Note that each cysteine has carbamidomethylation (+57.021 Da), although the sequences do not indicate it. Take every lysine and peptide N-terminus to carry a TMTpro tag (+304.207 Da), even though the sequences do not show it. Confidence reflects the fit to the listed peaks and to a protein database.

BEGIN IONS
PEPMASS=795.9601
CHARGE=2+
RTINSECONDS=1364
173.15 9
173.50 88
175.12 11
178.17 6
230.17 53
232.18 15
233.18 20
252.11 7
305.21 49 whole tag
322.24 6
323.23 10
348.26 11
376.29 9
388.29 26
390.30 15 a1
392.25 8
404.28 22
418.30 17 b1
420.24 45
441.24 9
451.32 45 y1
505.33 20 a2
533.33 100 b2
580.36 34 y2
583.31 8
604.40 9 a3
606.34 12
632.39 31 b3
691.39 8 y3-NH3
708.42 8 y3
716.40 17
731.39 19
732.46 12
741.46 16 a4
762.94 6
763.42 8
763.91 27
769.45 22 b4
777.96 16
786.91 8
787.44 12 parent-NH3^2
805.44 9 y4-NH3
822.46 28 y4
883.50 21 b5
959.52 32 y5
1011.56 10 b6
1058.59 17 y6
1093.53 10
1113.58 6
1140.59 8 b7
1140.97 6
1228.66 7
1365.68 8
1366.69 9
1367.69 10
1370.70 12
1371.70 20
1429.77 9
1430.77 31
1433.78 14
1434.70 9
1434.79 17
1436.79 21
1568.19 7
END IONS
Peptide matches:
  LDVHNQEK | near certain
PTMs: only the fixed ones
Chemical formula: C57[13C]14H117N15[15N]4O21
Backbone bonds with an ion: 7 of 7
Measured neutral mass: 1589.906 Da
Stretches of unproven order: none

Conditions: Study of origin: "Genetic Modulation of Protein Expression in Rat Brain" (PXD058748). This sample is of Rattus norvegicus origin. Sample conditions: material: whole brain. Proteins were cut into peptides with trypsin. Measured on Orbitrap Fusion (HCD).